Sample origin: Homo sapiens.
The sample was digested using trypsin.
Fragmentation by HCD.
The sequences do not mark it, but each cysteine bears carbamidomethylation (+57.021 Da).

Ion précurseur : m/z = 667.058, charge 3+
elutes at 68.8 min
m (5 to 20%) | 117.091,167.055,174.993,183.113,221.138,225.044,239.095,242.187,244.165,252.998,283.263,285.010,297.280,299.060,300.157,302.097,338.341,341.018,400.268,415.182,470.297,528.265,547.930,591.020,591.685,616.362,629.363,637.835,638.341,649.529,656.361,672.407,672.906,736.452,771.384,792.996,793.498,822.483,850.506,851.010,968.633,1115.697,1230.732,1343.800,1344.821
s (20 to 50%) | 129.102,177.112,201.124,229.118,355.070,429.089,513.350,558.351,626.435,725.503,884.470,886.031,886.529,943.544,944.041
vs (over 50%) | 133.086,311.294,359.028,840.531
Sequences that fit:
* IDADLKLDFKDVLLRPK (99%)
PTMs: none
Explained intensity: 55%
From protein: GMP reductase 1 (GMPR, P36959)
Peak annotations: y1-H2O (129.102), a2 (201.124), b2 (229.118), y2 (244.165), b3 (300.157), internal DAD (302.097), y3 (400.268), b4 (415.182), internal DLKL (470.297), y4 (513.350), b5 (528.265), y9++ (558.351), y15+++ (591.020), y5 (626.435), y16+++ (629.363), b11++ (637.835), b11++ iso1 (638.341), b6 (656.361), y11++ (672.407), y11++ iso1 (672.906), y6 (725.503), y12++ (736.452), y13++ (792.996), y13++ iso1 (793.498), y7 (840.531), y14++ (850.506), y14++ iso1 (851.010), b8 (884.470), y15++ (886.031), y15++ iso1 (886.529), y16++ (943.544), y16++ iso1 (944.041), y8 (968.633), y9 (1115.697), y10 (1230.732), y11 (1343.800)